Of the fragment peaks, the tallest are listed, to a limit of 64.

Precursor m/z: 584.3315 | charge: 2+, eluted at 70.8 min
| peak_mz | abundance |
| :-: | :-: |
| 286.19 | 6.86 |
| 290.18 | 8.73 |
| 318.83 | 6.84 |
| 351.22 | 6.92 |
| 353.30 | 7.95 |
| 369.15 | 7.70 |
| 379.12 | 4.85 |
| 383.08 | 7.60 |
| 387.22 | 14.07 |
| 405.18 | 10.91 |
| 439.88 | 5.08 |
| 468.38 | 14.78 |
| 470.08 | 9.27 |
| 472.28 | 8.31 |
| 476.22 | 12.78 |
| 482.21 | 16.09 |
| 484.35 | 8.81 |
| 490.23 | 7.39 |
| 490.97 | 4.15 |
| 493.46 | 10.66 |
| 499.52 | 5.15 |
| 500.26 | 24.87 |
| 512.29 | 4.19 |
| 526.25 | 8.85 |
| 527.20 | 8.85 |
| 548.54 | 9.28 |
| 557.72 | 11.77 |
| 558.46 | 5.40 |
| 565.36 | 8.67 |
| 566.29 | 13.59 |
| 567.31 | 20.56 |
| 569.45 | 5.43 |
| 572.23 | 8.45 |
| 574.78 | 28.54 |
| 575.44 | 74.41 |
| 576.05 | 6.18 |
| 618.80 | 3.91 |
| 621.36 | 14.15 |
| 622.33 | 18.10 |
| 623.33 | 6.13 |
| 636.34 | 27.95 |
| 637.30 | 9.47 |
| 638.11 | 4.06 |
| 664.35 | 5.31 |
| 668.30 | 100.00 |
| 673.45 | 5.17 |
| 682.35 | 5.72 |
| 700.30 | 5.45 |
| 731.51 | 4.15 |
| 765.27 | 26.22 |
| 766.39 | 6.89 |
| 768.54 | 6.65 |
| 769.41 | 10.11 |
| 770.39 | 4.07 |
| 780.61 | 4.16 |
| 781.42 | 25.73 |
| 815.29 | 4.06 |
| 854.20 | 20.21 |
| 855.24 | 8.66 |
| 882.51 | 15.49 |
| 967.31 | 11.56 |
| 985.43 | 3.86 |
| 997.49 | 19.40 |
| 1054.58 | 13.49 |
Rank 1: IGDTITVDLSK[Label:13C(6)]
Confidence: 99%
Other candidates: none close
Modifications: a heavy SILAC label on K11
Chemical formula: C44[13C]6H88N12O19
Intensity explained: 47%
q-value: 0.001
Protein: D-lactate dehydrogenase [cytochrome] 1, mitochondrial (DLD1, P32891)
Protein positions: 195-205
Taxon: Saccharomyces cerevisiae
Measured neutral mass: 1166.648 Da
Order not shown by the fragments: L9-K11
Fragment matches: y3 (353.30) | y4 (468.38) | y5 (567.31) | y6 (668.30) | y7 (781.42) | y8 (882.51) | y9 (997.49) | y10 (1054.58) | b3 (286.19) | b4 (387.22) | b5 (500.26) | b7 (700.30) | b8 (815.29) | b4-H2O (369.15) | b5-H2O (482.21) | b7-H2O (682.35) | a5 (472.28) | parent-H2O^2+ (575.44)

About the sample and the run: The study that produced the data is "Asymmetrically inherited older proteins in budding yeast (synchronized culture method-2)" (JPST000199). Derived from Saccharomyces cerevisiae. Proteins were digested with trypsin. The peptides were measured on LTQ Orbitrap. The fragment scans are low resolution (about ±0.5 m/z).